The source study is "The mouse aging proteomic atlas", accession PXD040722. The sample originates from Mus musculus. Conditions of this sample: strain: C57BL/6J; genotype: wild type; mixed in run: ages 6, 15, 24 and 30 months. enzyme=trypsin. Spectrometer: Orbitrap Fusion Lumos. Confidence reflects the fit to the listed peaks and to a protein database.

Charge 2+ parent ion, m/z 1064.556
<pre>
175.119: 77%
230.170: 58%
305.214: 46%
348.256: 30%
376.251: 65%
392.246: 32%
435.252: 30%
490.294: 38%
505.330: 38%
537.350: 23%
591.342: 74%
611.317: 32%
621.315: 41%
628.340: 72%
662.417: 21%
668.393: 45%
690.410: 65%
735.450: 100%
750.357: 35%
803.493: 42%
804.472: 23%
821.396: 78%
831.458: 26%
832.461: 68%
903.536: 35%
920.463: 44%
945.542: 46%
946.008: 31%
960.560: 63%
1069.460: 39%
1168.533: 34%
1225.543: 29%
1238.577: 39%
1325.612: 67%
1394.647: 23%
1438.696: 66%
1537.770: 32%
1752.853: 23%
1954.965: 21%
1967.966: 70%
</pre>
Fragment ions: 175.12 = y1 | 628.34 = y6 | 1238.58 = y12 | 1325.61 = y13 | 1438.70 = y14 | 1537.77 = y15 | 1752.85 = y17 | 376.25 = b1 | 490.29 = b2 | 591.34 = b3 | 690.41 = b4 | 803.49 = b5 | 611.32 = y6-NH3 | 348.26 = a1 | 662.42 = a4 | 305.21 = whole tag
Shortlist: {"(tmtpro)-ANTVLSGGTTMYPGIADR": "45%", "(tmtpro)-ANTVLSGGTTMYPGLADR": "45%"}
These differ only by I and L, which have the same mass.